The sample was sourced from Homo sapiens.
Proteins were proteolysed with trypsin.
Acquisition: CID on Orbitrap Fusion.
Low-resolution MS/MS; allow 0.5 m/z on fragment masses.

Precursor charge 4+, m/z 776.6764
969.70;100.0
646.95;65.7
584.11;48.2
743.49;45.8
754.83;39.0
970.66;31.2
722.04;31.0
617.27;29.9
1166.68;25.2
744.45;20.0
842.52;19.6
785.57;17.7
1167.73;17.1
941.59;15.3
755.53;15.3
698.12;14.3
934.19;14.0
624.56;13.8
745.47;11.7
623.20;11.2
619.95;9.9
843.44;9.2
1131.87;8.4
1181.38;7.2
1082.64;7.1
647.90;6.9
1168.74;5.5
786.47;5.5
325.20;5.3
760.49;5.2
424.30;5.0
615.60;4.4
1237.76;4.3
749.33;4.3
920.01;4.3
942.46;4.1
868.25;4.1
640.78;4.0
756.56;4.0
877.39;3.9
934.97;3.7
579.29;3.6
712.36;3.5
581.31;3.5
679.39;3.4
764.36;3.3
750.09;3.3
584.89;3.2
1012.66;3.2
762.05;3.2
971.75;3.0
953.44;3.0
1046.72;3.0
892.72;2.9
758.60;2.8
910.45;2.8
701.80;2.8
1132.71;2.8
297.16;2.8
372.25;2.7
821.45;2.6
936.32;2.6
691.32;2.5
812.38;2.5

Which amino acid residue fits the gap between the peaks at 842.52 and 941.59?
The two peaks differ by 99.07; this matches valine (V), residue mass 99.07.

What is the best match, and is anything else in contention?
(tmt)-HLHSGQEAASPGPAPSLAPGAVVPTSVIAR
Conf.: confident, 99%
Also possible: n/a

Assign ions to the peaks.
mz,ion
969.70,b(18)(2+)
646.95,b(18)(3+)
584.11,y(12)(2+)
743.49,y(7)
754.83,b(22)(3+)
722.04,b(21)(3+)
617.27,b(3) or b(17)-18(3+)
1166.68,y(12)
744.45,y(7)+i
842.52,y(8)
785.57,b(14)(2+)
1167.73,y(12)+i
941.59,y(9)
698.12,b(20)(3+)
934.19,b(17)(2+)
624.56,b(10)(2+)
623.20,b(17)(3+)
843.44,y(8)+i
1131.87,b(22)(2+)
1181.38,b(23)(2+)
1237.76,y(13)
942.46,y(9)+i
1012.66,y(10)
1046.72,b(20)(2+)